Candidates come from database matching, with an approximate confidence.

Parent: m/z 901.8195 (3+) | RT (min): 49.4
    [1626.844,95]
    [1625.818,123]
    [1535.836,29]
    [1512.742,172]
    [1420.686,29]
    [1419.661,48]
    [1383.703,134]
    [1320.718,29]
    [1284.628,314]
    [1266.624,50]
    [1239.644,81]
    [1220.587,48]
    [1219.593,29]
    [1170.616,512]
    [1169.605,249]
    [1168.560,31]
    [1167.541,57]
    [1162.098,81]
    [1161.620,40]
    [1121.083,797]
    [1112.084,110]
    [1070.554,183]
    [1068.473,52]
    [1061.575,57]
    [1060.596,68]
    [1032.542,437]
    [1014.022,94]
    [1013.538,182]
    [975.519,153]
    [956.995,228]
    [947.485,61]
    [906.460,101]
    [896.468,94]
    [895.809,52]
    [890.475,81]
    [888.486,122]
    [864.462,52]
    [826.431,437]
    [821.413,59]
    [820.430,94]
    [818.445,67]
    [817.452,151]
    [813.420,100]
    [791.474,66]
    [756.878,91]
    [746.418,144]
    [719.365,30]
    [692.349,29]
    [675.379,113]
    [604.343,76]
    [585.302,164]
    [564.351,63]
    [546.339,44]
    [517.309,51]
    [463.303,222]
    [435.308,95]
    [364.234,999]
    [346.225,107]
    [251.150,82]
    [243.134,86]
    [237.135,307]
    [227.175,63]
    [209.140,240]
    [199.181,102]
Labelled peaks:
* 517.309 = y5
* 604.343 = y6 +S
* 675.379 = y7 +A
* 746.418 = y8 +A
* 817.452 = y9 +A
* 888.486 = y10 +A
* 975.519 = y11 +S
* 1032.542 = y12 +G
* 1169.605 = y13 +H
* 585.302 = y13^2
* 1284.628 = y14 +D
* 1383.703 = y15 +V
* 692.349 = y15^2
* 1512.742 = y16 +E
* 756.878 = y16^2
* 1625.818 = y17 +I
* 813.420 = y17^2
* 906.460 = y19^2 +SV
* 956.995 = y20^2 +T
* 1013.538 = y21^2 +L
* 1070.554 = y22^2 +N
* 1121.083 = y23^2 +T
* 1170.616 = y24^2 +V
* 826.431 = y25^3 +H
* 227.175 = b2 +LL
* 364.234 = b3 +H
* 463.303 = b4 +V
* 564.351 = b5 +T
* 791.474 = b7 +NL
* 1266.624 = y14-18
* 1112.084 = y23-18^2
* 1161.620 = y24-18^2
* 1162.098 = y24-17^2
* 346.225 = b3-18
* 546.339 = b5-18
* 1060.596 = b10-18
* 199.181 = a2
* 435.308 = a4
* 895.809 = precursor-18^3
* 209.140 = int HV-28
* 237.135 = int HV
* 243.134 = int IE
* 251.150 = int LH
Proposed peptides:
1. LLHVTNLTSVIEVDHGSAAAASGLATR - secure, 99%
Elemental formula: C116H195N35O39 | Monoisotopic mass: 2702.4351 Da | Precursor error: +0.6 ppm | Matched intensity: 87% | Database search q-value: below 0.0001 | Source protein: Anti-sigma factor antagonist (FRAAL0934, Q0RS65) | Protein positions: 90-116 | Species: Frankia alni | Measured neutral mass: 2702.437 Da

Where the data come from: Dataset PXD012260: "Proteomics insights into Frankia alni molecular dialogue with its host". The sample material stems from Frankia alni ACN14a. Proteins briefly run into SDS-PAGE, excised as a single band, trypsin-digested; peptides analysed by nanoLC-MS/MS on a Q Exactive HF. Conditions of this sample: strain: ACN14a. The peptides result from digestion with trypsin.